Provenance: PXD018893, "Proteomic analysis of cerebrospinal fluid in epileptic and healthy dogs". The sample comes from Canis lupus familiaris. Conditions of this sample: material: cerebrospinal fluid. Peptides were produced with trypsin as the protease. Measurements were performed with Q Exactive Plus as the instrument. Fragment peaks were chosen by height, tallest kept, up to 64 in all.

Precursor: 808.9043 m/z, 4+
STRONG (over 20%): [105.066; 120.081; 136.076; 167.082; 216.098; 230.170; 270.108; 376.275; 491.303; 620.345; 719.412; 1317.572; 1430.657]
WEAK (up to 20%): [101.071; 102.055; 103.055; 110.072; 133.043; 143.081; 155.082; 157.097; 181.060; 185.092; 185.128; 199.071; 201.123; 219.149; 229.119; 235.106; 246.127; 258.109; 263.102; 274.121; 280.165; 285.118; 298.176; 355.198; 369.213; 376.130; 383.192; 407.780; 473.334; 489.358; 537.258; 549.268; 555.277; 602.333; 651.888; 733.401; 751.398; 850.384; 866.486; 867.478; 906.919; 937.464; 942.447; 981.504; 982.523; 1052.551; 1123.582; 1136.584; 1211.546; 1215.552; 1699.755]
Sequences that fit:
1) SQC[+57.0215]LAEVERDELPGDLPSLAADFVEDK[+229.1629], 99%
PTMs: carbamidomethylation on C3 and a TMT 6/10/11-plex tag on K27 | Formula: C136[13C]4H223N34[15N]O50S | Theoretical neutral mass: 3231.5808 Da | Cleavages seen: 15 of 26 | Species: Canis lupus | Neutral mass: 3231.588 Da | Residues whose order the peaks leave open: S1-Q2, L4-R9, D10-E11, P13-D15, P17-L19
Annotated peaks: 101.071 Imm-Q | 102.055 Imm-E | 120.081 Imm-F | 133.043 Imm-C(cam) | 143.081 internal AA | 155.082 internal PG | 157.097 internal PS-CO | 167.082 internal PS-H2O | 185.092 internal PS | 185.128 internal LA | 199.071 b2-NH3 | 201.123 internal SL | 216.098 b2 | 229.119 internal EV | 230.170 cleaved tag | 235.106 internal DF-CO | 246.127 internal C[+57.0215]L-CO | 258.109 internal AAD | 263.102 internal DF | 270.108 internal PGD | 274.121 internal C[+57.0215]L | 280.165 internal LPS-H2O | 298.176 internal LPS | 369.213 internal PSLA | 376.130 b3 | 376.275 y1 | 383.192 internal LPGD | 491.303 y2 | 537.258 b9^2 | 555.277 internal PSLAAD | 602.333 y3-H2O | 620.345 y3 | 719.412 y4 | 850.384 b15^2 | 866.486 y5 | 906.919 b16^2 | 981.504 y6 | 1052.551 y7 | 1123.582 y8 | 1317.572 b11 | 1430.657 b12 | 1699.755 b15